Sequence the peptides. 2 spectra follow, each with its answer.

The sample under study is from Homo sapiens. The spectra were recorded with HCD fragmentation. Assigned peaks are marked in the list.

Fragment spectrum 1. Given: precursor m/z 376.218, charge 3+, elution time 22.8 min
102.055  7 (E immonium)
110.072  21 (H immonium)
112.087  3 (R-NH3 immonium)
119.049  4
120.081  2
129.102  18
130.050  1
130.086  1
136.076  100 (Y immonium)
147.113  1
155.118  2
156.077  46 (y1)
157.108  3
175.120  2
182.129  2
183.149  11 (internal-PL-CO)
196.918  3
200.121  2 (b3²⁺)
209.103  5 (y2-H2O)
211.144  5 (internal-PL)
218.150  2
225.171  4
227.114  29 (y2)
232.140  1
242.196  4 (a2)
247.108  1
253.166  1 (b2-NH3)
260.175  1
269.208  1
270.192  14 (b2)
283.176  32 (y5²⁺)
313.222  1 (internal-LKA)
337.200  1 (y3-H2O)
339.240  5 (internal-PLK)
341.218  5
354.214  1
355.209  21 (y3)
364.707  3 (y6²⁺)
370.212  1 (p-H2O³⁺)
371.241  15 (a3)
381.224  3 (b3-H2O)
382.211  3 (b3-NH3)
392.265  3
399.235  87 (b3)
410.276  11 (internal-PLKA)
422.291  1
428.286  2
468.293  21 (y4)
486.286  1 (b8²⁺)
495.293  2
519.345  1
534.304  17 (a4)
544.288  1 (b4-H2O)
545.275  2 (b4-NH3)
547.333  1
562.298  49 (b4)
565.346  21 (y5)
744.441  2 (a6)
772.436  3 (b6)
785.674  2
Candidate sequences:
1. RIEYPLKAH	99%

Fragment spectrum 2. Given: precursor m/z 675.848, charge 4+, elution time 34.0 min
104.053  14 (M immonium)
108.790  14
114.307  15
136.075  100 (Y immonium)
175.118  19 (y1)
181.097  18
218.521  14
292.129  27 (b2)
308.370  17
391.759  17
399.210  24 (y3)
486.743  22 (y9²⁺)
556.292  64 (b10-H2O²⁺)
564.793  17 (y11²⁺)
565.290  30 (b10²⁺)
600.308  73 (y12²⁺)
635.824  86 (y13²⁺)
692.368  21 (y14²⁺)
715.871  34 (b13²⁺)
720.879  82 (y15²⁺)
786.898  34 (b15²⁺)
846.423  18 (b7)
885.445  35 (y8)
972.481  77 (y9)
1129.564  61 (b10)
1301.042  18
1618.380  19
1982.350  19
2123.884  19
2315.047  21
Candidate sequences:
1. YQMRPLGPSVMGLAAGVSGTSQISHR	90%